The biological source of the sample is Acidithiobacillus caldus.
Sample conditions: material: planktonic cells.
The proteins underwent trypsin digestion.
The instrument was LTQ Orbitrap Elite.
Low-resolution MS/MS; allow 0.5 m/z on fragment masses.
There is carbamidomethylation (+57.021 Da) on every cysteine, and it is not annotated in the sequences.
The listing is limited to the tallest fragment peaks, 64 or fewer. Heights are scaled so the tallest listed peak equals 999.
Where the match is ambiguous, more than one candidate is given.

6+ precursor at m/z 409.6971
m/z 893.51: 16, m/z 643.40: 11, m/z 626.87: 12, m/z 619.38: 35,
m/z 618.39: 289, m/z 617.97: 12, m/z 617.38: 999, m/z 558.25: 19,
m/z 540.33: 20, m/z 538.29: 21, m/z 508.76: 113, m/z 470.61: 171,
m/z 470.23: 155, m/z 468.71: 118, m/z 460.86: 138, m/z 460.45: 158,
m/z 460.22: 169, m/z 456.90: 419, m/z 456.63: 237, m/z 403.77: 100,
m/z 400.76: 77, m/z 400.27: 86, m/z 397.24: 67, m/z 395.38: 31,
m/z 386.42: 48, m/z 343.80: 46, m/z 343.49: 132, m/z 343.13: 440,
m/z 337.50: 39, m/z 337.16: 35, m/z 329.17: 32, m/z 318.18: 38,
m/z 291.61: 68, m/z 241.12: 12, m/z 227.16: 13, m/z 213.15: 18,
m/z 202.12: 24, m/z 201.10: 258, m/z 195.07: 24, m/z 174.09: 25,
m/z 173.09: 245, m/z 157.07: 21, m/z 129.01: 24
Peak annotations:
mz,ion
400.27,y3 +EHD
397.24,y8 2+
157.07,b2 +GV
291.61,b6 2+
508.76,b15 3+
129.01,a2
Likeliest peptide: GVRPATAEELAHGHPHGAGAHEHD
Conf.: probable, 90%
PTMs: none
Calculated monoisotopic mass: 2452.1381 Da
Error: +0.4 ppm
Matched intensity: 8%
Protein match: Peptidyl-prolyl cis-trans isomerase (BAE27_13135, A0A1E7YJU2)
Protein positions: 138-161
Protein's organism: Acidithiobacillus caldus
Residues the ladder does not order: G1-V2, R3-T6, A7-P15, G17-H21, E22-D24